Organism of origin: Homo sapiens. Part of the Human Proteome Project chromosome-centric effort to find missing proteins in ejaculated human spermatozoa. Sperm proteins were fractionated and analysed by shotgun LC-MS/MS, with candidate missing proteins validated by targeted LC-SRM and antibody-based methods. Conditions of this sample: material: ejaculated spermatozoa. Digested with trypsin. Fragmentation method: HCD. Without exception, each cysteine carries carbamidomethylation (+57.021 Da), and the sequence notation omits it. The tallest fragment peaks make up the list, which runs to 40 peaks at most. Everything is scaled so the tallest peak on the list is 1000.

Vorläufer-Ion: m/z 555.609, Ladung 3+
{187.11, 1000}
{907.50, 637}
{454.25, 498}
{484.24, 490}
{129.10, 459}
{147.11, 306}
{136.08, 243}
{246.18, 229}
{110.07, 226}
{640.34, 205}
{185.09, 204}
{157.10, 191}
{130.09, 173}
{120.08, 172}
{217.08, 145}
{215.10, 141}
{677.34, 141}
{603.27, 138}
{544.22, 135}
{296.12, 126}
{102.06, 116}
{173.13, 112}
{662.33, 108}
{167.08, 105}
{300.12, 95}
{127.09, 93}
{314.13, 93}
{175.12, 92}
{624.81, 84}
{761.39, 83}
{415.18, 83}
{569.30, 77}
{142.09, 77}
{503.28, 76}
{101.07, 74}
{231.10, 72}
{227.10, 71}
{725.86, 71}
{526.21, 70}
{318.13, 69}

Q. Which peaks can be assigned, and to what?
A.
y1 +K	147.11
y2 +V	246.18
y4 +QE	503.28
y5 +H	640.34
y8 +PGI	907.50
y8^2	454.25
y10^2 +TE	569.30
y12^2 +SE	677.34
y13^2 +P	725.86
y13^3	484.24
b2 +DV	215.10
y1-18	129.10
y1-17	130.09
y11-18^2	624.81
a2	187.11
int. PS-28	157.10
int. PS-18	167.08
int. PS	185.09
int. SE	217.08
int. EP	227.10
int. ET	231.10
int. PSE-18	296.12
int. SET-18	300.12
int. PSE	314.13
int. SET	318.13
int. PSET	415.18
int. PSETE	544.22
int. PGIHQE	662.33
imm. Q	101.07
imm. E	102.06
imm. H	110.07

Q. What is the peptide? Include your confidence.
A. DVPSETEPGIHQEVK, probability 99%